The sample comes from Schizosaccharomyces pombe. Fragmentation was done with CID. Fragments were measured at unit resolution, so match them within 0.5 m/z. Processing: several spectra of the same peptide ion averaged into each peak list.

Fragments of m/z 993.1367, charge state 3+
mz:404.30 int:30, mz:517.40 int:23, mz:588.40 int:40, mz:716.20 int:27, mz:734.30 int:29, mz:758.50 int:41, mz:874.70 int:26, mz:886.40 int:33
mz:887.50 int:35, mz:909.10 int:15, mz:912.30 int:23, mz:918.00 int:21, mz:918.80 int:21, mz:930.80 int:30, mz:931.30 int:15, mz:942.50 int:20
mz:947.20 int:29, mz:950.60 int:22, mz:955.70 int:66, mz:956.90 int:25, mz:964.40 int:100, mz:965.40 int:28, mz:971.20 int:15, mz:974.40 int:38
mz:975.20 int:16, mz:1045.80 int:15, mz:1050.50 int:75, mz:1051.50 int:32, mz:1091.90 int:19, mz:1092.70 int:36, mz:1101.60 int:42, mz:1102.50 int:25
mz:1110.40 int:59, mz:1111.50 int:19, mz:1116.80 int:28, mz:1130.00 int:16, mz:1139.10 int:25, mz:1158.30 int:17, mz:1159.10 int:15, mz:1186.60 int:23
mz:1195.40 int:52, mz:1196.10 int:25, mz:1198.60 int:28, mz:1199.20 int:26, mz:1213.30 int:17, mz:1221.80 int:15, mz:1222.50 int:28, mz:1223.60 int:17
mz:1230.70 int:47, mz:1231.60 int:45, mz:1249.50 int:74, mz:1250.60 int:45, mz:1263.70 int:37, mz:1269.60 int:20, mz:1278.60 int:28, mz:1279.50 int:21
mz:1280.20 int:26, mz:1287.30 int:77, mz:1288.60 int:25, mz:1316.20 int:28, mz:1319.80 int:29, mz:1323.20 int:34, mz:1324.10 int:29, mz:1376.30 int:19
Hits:
#1 SGGMSNELNNIISHTTDGVYEGIAIGGDR (99%)
Share of listed intensity explained: 44% | Bonds covered: 14 of 28 | Protein match: Probable ATP-citrate synthase subunit 1 (SPBC1703.07, Q9P7W3)
Fragment matches: 404.30 = y4; 517.40 = y5; 588.40 = y6; 758.50 = y8; 874.70 = y17++; 886.40 = b17++; 887.50 = y9; 931.30 = y18++; 955.70 = b19-H2O++; 964.40 = b19++ or y28+++; 1050.50 = y10; 1051.50 = y10 isotope; 1101.60 = y21++; 1110.40 = b21++; 1139.10 = b22++; 1158.30 = y22++; 1186.60 = b23-H2O++; 1195.40 = b23++; 1230.70 = b12; 1231.60 = b12 isotope; 1316.20 = b26++; 1323.20 = y25++